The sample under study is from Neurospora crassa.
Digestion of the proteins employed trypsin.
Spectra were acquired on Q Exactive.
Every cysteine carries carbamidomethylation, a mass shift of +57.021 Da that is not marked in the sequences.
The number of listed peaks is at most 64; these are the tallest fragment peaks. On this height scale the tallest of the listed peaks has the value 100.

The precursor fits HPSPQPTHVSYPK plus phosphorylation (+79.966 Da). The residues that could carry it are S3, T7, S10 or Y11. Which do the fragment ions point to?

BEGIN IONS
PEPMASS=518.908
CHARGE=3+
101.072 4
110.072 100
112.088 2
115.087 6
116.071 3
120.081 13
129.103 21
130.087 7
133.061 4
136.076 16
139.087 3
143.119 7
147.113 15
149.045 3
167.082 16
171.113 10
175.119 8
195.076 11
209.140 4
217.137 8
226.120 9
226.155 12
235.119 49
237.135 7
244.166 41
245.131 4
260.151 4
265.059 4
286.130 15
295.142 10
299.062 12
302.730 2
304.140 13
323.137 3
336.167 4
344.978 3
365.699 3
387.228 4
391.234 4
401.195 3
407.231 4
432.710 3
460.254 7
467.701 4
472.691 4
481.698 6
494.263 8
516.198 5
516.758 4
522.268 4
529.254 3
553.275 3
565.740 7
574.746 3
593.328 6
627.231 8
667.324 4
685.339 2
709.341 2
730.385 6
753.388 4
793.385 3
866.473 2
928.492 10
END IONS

Localized to S3: HPS(ph)PQPTHVSYPK. A fit to b5 at 627.231 and y8 at 928.492 is obtained with S3 and not with T7. Compatible with y4 at 494.263, b5 at 627.231 and y8 at 928.492: S3. Not compatible: S10. The ion evidence from y4 at 494.263, b5 at 627.231 and y8 at 928.492 matches a modified S3 and not a modification on Y11.

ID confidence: 99%
Explained peaks:
- 101.072: imm(Q)
- 110.072: imm(H)
- 129.103: y1-H2O
- 130.087: y1-NH3
- 136.076: imm(Y)
- 147.113: y1
- 209.140: int(HV-CO)
- 226.120: int(PQ)
- 226.155: y2-H2O
- 235.119: b2
- 237.135: int(HV)
- 244.166: y2
- 265.059: int(PS(ph))
- 304.140: b3-H3PO4
- 336.167: int(PTH)
- 365.699: y6(2+)
- 401.195: b4-H3PO4
- 407.231: y3
- 432.710: b8-H3PO4(2+)
- 472.691: b8-H2O(2+)
- 481.698: b8(2+)
- 494.263: y4
- 522.268: int(PTHVS)
- 529.254: b5-H3PO4
- 565.740: b10-H2O(2+)
- 574.746: b10(2+)
- 593.328: y5
- 627.231: b5
- 730.385: y6
- 928.492: y8